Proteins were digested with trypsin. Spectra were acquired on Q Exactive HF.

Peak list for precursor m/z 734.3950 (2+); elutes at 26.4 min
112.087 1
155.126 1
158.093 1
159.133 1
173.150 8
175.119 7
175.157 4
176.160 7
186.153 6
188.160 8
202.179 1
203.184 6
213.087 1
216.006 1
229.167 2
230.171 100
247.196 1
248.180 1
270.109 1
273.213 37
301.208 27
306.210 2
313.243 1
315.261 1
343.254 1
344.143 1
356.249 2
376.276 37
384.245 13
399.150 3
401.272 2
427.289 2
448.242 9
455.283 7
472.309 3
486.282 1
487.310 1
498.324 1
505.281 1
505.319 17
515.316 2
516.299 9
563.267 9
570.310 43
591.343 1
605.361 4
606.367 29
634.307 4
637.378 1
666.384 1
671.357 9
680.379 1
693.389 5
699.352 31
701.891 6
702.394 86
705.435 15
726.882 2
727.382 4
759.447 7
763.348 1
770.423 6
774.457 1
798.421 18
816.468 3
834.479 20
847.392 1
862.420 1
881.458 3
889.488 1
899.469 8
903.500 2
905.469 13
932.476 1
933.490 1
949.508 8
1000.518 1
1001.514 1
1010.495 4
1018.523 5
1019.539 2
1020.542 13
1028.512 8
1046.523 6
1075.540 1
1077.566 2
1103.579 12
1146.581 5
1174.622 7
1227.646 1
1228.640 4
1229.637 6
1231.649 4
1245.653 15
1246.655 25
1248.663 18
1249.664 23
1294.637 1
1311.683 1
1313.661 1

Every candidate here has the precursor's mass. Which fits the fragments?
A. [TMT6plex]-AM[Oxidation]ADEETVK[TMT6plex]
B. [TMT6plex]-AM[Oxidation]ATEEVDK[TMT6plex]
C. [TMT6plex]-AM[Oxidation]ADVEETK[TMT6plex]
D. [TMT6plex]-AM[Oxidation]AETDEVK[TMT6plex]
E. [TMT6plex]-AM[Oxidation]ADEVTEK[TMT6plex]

E, which is [TMT6plex]-AM[Oxidation]ADEVTEK[TMT6plex].

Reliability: confident
Fragment annotation:
  230.171 tag ion
  702.394 precursor-CH4SO^2
  570.310 b4-CH4SO
  376.276 y1
  273.213 a1
  699.352 b5-CH4SO
  606.367 y3
  301.208 b1
  834.479 y5
  798.421 b6-CH4SO
  505.319 y2
  705.435 y4
  1020.542 y7
  384.245 b2-CH4SO
  1103.579 y8-CH4SO
  448.242 b2
  1028.512 b8-CH4SO
  949.508 y6
  899.469 b7-CH4SO
  455.283 b3-CH4SO
  634.307 b4
  816.468 y5-H2O
  763.348 b5
  487.310 y2-H2O
  862.420 b6
  344.143 internal DEV
  932.476 y6-NH3